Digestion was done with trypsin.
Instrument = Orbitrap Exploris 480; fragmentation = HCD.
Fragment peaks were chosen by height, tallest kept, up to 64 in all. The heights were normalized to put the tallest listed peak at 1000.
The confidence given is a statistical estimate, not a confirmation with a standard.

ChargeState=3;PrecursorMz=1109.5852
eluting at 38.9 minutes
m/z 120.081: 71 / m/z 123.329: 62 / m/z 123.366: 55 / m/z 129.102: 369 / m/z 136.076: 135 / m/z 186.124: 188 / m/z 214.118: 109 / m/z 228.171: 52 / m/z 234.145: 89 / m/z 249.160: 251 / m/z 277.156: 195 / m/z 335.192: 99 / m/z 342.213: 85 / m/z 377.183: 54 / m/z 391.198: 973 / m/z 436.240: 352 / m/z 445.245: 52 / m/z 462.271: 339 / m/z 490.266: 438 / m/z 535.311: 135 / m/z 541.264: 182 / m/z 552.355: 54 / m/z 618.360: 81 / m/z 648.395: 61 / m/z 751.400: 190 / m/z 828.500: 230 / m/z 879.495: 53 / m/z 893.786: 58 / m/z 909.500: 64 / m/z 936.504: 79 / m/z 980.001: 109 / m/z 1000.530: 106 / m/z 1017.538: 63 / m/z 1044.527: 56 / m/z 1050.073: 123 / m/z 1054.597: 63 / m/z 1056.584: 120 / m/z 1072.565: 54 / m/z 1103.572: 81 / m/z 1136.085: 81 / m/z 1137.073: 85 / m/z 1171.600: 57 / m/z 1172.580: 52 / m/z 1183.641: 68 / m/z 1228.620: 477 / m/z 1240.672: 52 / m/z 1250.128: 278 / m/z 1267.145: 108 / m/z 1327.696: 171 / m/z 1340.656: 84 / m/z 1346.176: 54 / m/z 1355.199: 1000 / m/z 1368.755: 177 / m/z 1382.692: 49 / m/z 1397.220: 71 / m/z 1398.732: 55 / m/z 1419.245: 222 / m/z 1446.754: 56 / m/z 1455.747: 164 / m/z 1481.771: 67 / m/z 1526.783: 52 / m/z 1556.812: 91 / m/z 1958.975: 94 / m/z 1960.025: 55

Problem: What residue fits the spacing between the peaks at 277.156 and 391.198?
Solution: Spacing 114.042 -> asparagine (N), residue mass 114.043.

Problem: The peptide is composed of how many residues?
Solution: It has 31 residues.

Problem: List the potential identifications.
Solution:
1) YINVKPLPEEGKPASFTGAVGDFNFLVTTSK | secure, 99%

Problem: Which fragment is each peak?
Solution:
- y26²⁺, 1355.199
- b3, 391.198
- y11, 1228.620
- b4, 490.266
- y1-H2O, 129.102
- y4, 436.240
- a4, 462.271
- y24²⁺, 1250.128
- a2, 249.160
- b7, 828.500
- y27²⁺, 1419.245
- b2, 277.156
- int(GK), 186.124
- int(PEEGK), 541.264
- b12, 1368.755
- y12, 1327.696
- y14, 1455.747
- y5, 535.311
- imm(Y), 136.076
- b20²⁺, 1050.073
- y9, 1056.584
- y19²⁺, 980.001
- int(NV), 214.118
- b19²⁺, 1000.530
- y3, 335.192
- y19, 1958.975
- y15, 1556.812
- y2, 234.145
- y22²⁺, 1137.073
- int(NVK), 342.213
- b22²⁺, 1136.085
- precursor-H2O³⁺, 1103.572
- b5, 618.360
- b17²⁺, 936.504
- imm(F), 120.081
- b10, 1183.641
- y8, 909.500
- y29³⁺, 1017.538
- b9, 1054.597
- y6, 648.395
- y10, 1171.600
- y13, 1398.732
- y21²⁺, 1072.565
- int(FTGA), 377.183
- y26-H2O²⁺, 1346.176
- int(VK), 228.171
- b11, 1240.672